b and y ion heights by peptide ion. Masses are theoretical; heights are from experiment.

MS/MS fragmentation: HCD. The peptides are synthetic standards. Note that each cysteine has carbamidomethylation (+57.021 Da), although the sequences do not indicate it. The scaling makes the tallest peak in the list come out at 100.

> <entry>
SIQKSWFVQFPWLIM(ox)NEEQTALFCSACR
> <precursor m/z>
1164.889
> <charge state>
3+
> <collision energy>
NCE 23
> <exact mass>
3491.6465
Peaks
175.119 = 9.4 [y(1)]
201.123 = 2.9 [b(2)]
329.182 = 7.7 [b(3)]
335.150 = 16.8 [y(2)]
406.187 = 12.3 [y(3)]
457.277 = 5.8 [b(4)]
493.219 = 35.6 [y(4)]
544.309 = 8.4 [b(5)]
552.795 = 4.5 [b(9)²⁺]
607.276 = 1.7 [y(10)²⁺]
626.330 = 4.8 [b(10)²⁺]
653.249 = 67.1 [y(5)]
674.856 = 4.2 [b(11)²⁺]
730.388 = 10.6 [b(6)]
767.896 = 8.6 [b(12)²⁺]
793.340 = 2.8 [y(13)²⁺]
800.318 = 90.5 [y(6)]
824.438 = 16.8 [b(13)²⁺]
866.858 = 12.2 [y(14)²⁺]
877.457 = 21.9 [b(7)]
880.980 = 11.1 [b(14)²⁺]
913.402 = 55.7 [y(7)]
923.400 = 11.8 [y(15)²⁺]
954.497 = 7.0 [b(15)²⁺]
976.525 = 39.0 [b(8)]
979.942 = 8.2 [y(16)²⁺]
984.439 = 40.5 [y(8)]
1011.519 = 2.9 [b(16)²⁺]
1076.040 = 7.9 [b(17)²⁺]
1085.487 = 37.5 [y(9)]
1104.584 = 40.0 [b(9)]
1121.508 = 100.0 [y(18)²⁺]
1140.562 = 7.1 [b(18)²⁺]
1195.042 = 41.4 [y(19)²⁺]
1204.591 = 8.0 [b(19)²⁺]
1213.545 = 21.7 [y(10)]
1251.652 = 71.9 [b(10)]
1255.115 = 7.8 [b(20)²⁺]
1259.072 = 18.3 [y(20)²⁺]
1290.633 = 9.1 [b(21)²⁺]
1308.606 = 8.6 [y(21)²⁺]
1342.588 = 22.9 [y(11)]
1347.175 = 14.0 [b(22)²⁺]
1348.705 = 3.8 [b(11)]
1382.140 = 3.9 [y(22)²⁺]
1420.709 = 6.6 [b(23)²⁺]
1471.630 = 10.0 [y(12)]
1500.725 = 2.6 [b(24)²⁺]
1534.784 = 10.2 [b(12)]
1585.673 = 15.5 [y(13)]
1647.868 = 9.9 [b(13)]
1732.709 = 17.1 [y(14)]
1760.952 = 5.7 [b(14)]
1845.793 = 8.4 [y(15)]

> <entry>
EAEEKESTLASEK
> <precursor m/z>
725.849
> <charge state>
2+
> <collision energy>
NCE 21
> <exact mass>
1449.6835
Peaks
147.113 = 45.0 [y(1)]
201.087 = 14.9 [b(2)]
276.155 = 31.1 [y(2)]
330.130 = 40.7 [b(3)]
363.187 = 76.3 [y(3)]
434.225 = 39.4 [y(4)]
459.172 = 59.0 [b(4)]
547.309 = 16.7 [y(5)]
561.288 = 73.1 [y(10)²⁺]
587.267 = 26.5 [b(5)]
625.809 = 92.7 [y(11)²⁺]
661.328 = 97.4 [y(12)²⁺]
716.310 = 62.8 [b(6)]
735.388 = 69.1 [y(7)]
803.342 = 21.7 [b(7)]
864.431 = 100.0 [y(8)]
992.526 = 73.8 [y(9)]
1017.474 = 23.0 [b(9)]
1088.511 = 30.5 [b(10)]
1121.568 = 56.6 [y(10)]
1304.585 = 21.0 [b(12)]

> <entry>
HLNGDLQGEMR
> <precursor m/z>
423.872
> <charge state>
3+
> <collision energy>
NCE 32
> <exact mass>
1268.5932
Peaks
175.119 = 33.9 [y(1)]
211.611 = 0.5 [b(4)²⁺]
246.615 = 1.9 [y(4)²⁺]
251.150 = 35.6 [b(2)]
269.124 = 5.5 [b(5)²⁺]
306.159 = 45.5 [y(2)]
365.193 = 4.7 [b(3)]
367.187 = 0.6 [y(6)²⁺]
422.215 = 13.8 [b(4)]
435.202 = 5.6 [y(3)]
492.223 = 83.3 [y(4)]
537.242 = 100.0 [b(5)]
620.282 = 23.7 [y(5)]
650.326 = 13.5 [b(6)]
733.366 = 1.9 [y(6)]
778.384 = 0.4 [b(7)]

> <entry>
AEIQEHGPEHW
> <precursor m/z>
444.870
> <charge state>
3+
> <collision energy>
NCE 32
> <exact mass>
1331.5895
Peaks
201.087 = 67.6 [b(2)]
205.097 = 75.6 [y(1)]
342.156 = 65.2 [y(2)]
381.670 = 41.2 [y(6)²⁺]
510.220 = 20.9 [y(8)²⁺]
566.762 = 49.2 [y(9)²⁺]
568.251 = 25.5 [y(4)]
625.273 = 100.0 [y(5)]
631.283 = 14.2 [y(10)²⁺]
762.332 = 54.7 [y(6)]
891.374 = 35.7 [y(7)]
1019.433 = 11.7 [y(8)]

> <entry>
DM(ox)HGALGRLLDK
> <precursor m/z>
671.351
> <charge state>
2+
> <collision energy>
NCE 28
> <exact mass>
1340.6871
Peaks
147.113 = 13.3 [y(1)]
262.140 = 15.7 [y(2)]
263.070 = 6.6 [b(2)]
375.224 = 5.8 [y(3)]
400.129 = 16.3 [b(3)]
457.150 = 7.8 [b(4)]
484.243 = 5.9 [b(9)²⁺]
488.308 = 3.5 [y(4)]
528.187 = 12.5 [b(5)]
540.320 = 100.0 [y(10)²⁺]
598.298 = 57.8 [b(11)²⁺]
613.837 = 68.9 [y(11)²⁺]
641.271 = 9.6 [b(6)]
644.409 = 2.4 [y(5)]
701.430 = 18.7 [y(6)]
814.515 = 18.9 [y(7)]
854.394 = 2.6 [b(8)]
885.552 = 13.0 [y(8)]
942.573 = 49.6 [y(9)]
967.478 = 3.3 [b(9)]
1079.632 = 12.0 [y(10)]
1195.589 = 9.0 [b(11)]

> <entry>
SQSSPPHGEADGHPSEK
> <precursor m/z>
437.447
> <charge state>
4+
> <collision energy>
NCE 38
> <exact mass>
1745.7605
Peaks
147.113 = 18.6 [y(1)]
216.098 = 25.3 [b(2)]
230.624 = 7.2 [y(4)²⁺]
276.155 = 10.7 [y(2)]
327.664 = 7.6 [y(6)²⁺]
363.187 = 21.0 [y(3)]
388.507 = 8.8 [y(11)³⁺]
420.858 = 8.8 [y(12)³⁺]
453.209 = 9.9 [y(13)³⁺]
460.240 = 100.0 [y(4)]
513.728 = 5.7 [y(10)²⁺]
582.257 = 23.4 [y(11)²⁺]
630.784 = 12.6 [y(12)²⁺]
654.321 = 9.2 [y(6)]
679.310 = 16.1 [y(13)²⁺]
840.385 = 8.4 [y(8)]
1026.449 = 17.6 [y(10)]

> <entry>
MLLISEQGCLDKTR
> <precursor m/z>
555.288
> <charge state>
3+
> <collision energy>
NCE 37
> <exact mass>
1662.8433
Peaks
175.119 = 24.0 [y(1)]
245.132 = 97.6 [b(2)]
276.167 = 20.7 [y(2)]
316.690 = 1.5 [y(5)²⁺]
358.216 = 19.6 [b(3)]
396.705 = 5.1 [y(6)²⁺]
404.262 = 57.7 [y(3)]
425.216 = 9.4 [y(7)²⁺]
489.245 = 21.3 [y(8)²⁺]
519.289 = 31.9 [y(4)]
553.767 = 11.0 [y(9)²⁺]
597.283 = 68.8 [y(10)²⁺]
632.373 = 24.0 [y(5)]
653.825 = 22.3 [y(11)²⁺]
710.367 = 9.2 [y(12)²⁺]
766.909 = 2.6 [y(13)²⁺]
792.403 = 22.2 [y(6)]
849.425 = 100.0 [y(7)]
977.483 = 42.5 [y(8)]
1106.526 = 18.1 [y(9)]
1193.558 = 66.3 [y(10)]
1306.642 = 5.0 [y(11)]

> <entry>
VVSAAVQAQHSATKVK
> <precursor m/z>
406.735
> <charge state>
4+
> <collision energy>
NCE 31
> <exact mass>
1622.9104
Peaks
147.113 = 76.7 [y(1)]
159.113 = 12.9 [y(4)³⁺]
199.144 = 75.2 [b(2)]
246.181 = 61.8 [y(2)]
286.176 = 21.1 [b(3)]
300.175 = 1.9 [y(8)³⁺]
317.200 = 1.5 [y(6)²⁺]
357.213 = 27.8 [b(4)]
374.276 = 17.3 [y(3)]
385.730 = 61.0 [y(7)²⁺]
399.563 = 1.2 [y(11)³⁺]
423.242 = 1.5 [y(12)³⁺]
428.250 = 91.6 [b(5)]
449.759 = 7.7 [y(8)²⁺]
475.324 = 20.7 [y(4)]
485.277 = 100.0 [y(9)²⁺]
527.319 = 8.0 [b(6)]
546.361 = 29.8 [y(5)]
549.307 = 67.3 [y(10)²⁺]
598.841 = 62.5 [y(11)²⁺]
633.393 = 82.7 [y(6)]
634.359 = 88.5 [y(12)²⁺]
669.878 = 23.1 [y(13)²⁺]
713.394 = 17.3 [y(14)²⁺]
770.452 = 73.3 [y(7)]
898.510 = 18.4 [y(8)]
969.548 = 32.2 [y(9)]
1097.606 = 9.4 [y(10)]

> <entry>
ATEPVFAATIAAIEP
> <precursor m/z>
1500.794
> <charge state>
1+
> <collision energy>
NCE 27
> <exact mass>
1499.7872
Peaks
716.361 = 68.6 [b(7)]
787.398 = 54.7 [b(8)]
888.446 = 50.4 [b(9)]
1001.530 = 67.0 [b(10)]
1072.567 = 100.0 [b(11)]
1143.604 = 61.0 [b(12)]